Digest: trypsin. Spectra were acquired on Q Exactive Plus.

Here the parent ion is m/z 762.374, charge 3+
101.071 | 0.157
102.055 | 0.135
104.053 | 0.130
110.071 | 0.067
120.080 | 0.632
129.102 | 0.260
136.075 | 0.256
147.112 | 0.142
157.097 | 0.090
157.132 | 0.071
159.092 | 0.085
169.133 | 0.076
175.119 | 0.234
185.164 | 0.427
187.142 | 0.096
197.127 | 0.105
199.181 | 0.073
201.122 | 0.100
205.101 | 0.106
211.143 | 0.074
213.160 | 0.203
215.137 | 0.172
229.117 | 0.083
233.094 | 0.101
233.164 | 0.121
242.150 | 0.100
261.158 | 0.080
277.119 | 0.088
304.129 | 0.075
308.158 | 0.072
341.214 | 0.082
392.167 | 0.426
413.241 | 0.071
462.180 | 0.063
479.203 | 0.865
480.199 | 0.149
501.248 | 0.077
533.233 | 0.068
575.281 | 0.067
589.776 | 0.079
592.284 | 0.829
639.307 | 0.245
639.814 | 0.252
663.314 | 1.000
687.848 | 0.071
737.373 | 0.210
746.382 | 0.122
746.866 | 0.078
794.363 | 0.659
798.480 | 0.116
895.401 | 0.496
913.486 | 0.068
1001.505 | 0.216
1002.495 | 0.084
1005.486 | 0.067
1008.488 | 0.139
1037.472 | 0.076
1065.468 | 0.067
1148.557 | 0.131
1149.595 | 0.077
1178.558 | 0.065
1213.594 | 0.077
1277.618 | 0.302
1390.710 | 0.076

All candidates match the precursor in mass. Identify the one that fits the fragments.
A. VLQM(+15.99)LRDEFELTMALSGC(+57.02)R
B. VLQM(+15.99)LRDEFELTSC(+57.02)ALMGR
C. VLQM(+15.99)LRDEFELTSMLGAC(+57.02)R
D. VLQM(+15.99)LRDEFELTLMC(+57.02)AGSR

A
For the b and y ions, the match counts are 17 for A, 13 for B, 13 for C and 13 for D.

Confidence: very high
Interpreted peaks:
- 101.071: imm. Q
- 102.055: imm. E
- 104.053: imm. M
- 120.080: imm. F
- 175.119: y1
- 185.164: a2
- 187.142: int(LT-CO)
- 197.127: int(LT-H2O)
- 201.122: int(LS)
- 205.101: int(TM-CO)
- 213.160: b2
- 215.137: int(LT)
- 233.094: int(TM)
- 242.150: int(LQ)
- 277.119: int(EF)
- 304.129: int(TMA)
- 341.214: b3
- 392.167: y3
- 462.180: y4-NH3
- 479.203: y4
- 501.248: b8^2
- 592.284: y5
- 639.307: b10^2
- 639.814: b10^2 iso1
- 663.314: y6
- 737.373: b12-H2O^2
- 746.382: b12^2
- 794.363: y7
- 895.401: y8
- 1001.505: b8
- 1008.488: y9
- 1148.557: b9
- 1277.618: b10
- 1390.710: b11